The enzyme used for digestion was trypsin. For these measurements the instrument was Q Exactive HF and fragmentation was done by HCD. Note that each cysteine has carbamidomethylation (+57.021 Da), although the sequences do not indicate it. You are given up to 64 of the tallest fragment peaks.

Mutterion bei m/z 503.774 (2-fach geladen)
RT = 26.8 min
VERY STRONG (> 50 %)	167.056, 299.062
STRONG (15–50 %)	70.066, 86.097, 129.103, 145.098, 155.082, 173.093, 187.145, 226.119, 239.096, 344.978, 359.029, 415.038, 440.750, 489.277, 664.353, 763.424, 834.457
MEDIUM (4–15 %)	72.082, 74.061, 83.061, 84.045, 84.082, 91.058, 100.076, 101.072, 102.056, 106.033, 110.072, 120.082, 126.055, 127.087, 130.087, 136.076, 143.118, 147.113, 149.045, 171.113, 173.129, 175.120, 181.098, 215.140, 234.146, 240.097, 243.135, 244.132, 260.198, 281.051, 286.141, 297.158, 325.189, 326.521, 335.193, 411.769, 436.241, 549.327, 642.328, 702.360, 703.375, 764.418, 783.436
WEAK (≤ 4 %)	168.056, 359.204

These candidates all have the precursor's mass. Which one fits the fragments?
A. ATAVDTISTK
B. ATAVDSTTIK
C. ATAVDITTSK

Answer C: ATAVDITTSK. For the b and y ions, the match counts are 8 for A, 8 for B and 10 for C.

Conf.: 99%
Peak assignments:
72.082  imm V
74.061  imm T
84.082  imm K-NH3
86.097  imm L/I
129.103  y1-H2O
130.087  y1-NH3
145.098  a2
147.113  y1
155.082  b2-H2O
173.093  b2
226.119  b3-H2O
234.146  y2
244.132  b3
286.141  int. AVD
325.189  b4-H2O
335.193  y3
436.241  y4
549.327  y5
664.353  y6
763.424  y7
834.457  y8